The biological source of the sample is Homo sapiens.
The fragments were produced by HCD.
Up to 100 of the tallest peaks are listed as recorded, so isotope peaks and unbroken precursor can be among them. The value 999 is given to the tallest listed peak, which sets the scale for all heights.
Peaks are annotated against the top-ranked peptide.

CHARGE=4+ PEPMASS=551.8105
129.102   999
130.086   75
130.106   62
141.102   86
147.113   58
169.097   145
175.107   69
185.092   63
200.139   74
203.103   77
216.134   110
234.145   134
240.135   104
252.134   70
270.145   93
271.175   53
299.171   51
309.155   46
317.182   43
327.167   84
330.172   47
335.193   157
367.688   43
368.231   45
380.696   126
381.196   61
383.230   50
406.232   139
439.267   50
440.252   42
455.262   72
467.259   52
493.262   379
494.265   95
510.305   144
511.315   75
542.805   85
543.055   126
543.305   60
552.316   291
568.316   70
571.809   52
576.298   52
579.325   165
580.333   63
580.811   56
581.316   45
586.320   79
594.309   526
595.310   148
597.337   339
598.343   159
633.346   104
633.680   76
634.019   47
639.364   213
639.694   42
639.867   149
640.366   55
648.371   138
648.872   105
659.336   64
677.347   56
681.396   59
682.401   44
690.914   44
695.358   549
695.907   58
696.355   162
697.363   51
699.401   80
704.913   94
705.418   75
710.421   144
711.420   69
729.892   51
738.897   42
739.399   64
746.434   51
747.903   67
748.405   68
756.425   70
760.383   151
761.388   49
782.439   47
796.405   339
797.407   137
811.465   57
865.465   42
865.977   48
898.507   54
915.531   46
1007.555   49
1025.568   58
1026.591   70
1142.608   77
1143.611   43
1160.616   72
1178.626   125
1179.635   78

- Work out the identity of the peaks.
  129.10  y1-H2O
695.36  y7
594.31  y6
493.26  y5
796.41  y8
597.34  b7
639.36  b14-H2O++
579.33  b7-H2O
696.36  y7 M+1
598.34  b7 M+1
335.19  y3
639.87  b14-H2O++ M+1
595.31  y6 M+1
169.10  internal-PA
710.42  b8
510.31  b6
406.23  y4
648.37  b14++
797.41  y8 M+1
234.15  y2
1178.63  y12
216.13  y2-H2O
648.87  b14++ M+1
240.14  internal-PAA
494.27  y5 M+1
704.91  b15++
270.15  internal-PAT
141.10  internal-PA-CO
327.17  internal-PAAS
1179.64  y12 M+1
203.10  internal-TT
130.09  y1-NH3
705.42  b15++ M+1
200.14  internal-AK
1160.62  y12-H2O
1026.59  b11
252.13  internal-PAT-H2O
175.11  internal-TT-CO
711.42  b8 M+1
748.41  y15++ M+1
747.90  y15++
739.40  y15-H2O++ M+1
185.09  internal-TT-H2O
580.33  b7-H2O M+1
130.11  y1-H2O M+1
147.11  y1
695.91  b15-H2O++
811.47  b9
677.35  y7-H2O
580.81  y12-H2O++
640.37  b14-H2O++ M+2
898.51  b10
271.18  b3
576.30  y6-H2O
697.36  y7 M+2
299.17  b7++
746.43  b16-H2O++
383.23  internal-PATL
439.27  b5
581.32  y12-H2O++ M+1
368.23  b4
317.18  y3-H2O
440.25  internal-PAASI
738.90  y15-H2O++

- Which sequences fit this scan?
  AAKPAASITSKPATLTTTSATSK
P(correct): 99%